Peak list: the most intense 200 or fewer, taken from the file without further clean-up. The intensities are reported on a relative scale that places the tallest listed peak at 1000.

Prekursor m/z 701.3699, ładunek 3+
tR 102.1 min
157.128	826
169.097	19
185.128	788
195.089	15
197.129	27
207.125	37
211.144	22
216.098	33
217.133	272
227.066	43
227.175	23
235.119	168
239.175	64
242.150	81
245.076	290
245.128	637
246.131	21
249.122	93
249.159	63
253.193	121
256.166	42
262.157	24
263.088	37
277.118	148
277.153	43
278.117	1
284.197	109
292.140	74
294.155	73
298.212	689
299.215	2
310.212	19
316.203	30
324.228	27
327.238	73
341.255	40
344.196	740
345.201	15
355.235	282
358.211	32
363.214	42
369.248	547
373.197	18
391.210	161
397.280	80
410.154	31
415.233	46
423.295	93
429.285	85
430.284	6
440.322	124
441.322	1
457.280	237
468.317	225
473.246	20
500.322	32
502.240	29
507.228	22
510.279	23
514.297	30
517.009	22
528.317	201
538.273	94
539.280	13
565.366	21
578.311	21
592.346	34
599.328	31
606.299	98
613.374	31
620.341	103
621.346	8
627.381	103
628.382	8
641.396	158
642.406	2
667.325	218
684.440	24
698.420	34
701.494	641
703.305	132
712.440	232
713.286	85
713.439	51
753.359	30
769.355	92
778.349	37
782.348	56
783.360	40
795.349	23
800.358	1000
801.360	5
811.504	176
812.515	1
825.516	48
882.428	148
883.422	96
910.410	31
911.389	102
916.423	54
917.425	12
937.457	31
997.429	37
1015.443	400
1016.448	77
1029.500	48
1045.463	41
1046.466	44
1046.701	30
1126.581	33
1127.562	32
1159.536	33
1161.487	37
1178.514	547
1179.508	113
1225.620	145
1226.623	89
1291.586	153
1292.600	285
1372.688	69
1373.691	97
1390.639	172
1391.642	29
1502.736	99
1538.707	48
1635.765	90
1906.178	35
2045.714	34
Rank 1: ALLAVPFVLYSQPHGVFED
Confidence: near certain
Formula: C101H148N22O27 | Calculated monoisotopic mass: 2101.0884 Da | From protein: IMP-specific 5'-nucleotidase 1 (SMACR_05391, A0A8S8ZNF0) | Species: Sordaria macrospora | Measured neutral mass: 2101.088 Da
Labelled peaks:
ion	m/z
y7	800.358
b2	185.128
int. VPF	344.196
b3	298.212
int. PF	245.128
b4	369.248
y10	1178.514
y9	1015.443
y2-H2O	245.076
int. PF-CO	217.133
int. PFVL	457.280
b7	712.440
b5	468.317
b8	811.504
y12	1390.639
int. PH	235.119
int. PHGV	391.210
y11	1291.586
int. FE	277.118
y6	703.305
a5	440.322
y10 iso1	1179.508
int. LAV	284.197
int. PFVLY	620.341
y8-NH3	911.389
int. PHGVF	538.273
int. FE-CO	249.122
y13^2+	769.355
int. LLAV	397.280
y9 iso1	1016.448
int. PHG	292.140
int. HGV	294.155
int. LY-CO	249.159
y7-H2O	782.348
b7 iso1	713.439
int. AVPF	415.233
int. LY	277.153
a4	341.255
y10-NH3	1161.487
y2	263.088
y9-H2O	997.429
int. PH-CO	207.125
int. SQ	216.098
y3	410.154
y8-H2O	910.410
y12 iso1	1391.642
int. VP	197.129
a7	684.440
int. LL	227.175
int. PF iso1	246.131
b6	565.366
int. HG	195.089
int. VPF iso1	345.201
int. PHGVF iso1	539.280
int. PFVLY iso1	621.346
y7 iso1	801.360
b3 iso1	299.215
a5 iso1	441.322

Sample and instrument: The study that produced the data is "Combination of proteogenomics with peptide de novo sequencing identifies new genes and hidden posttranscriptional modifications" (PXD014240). organism=Sordaria macrospora. Sample conditions: strain: R19027 (wild type); genotype: wild type; genome: PRJNA391581; material: mycelium; time: 7 days; medium: BMM liquid medium; method: trypsin digestion, pH 8. Digestion protease: trypsin.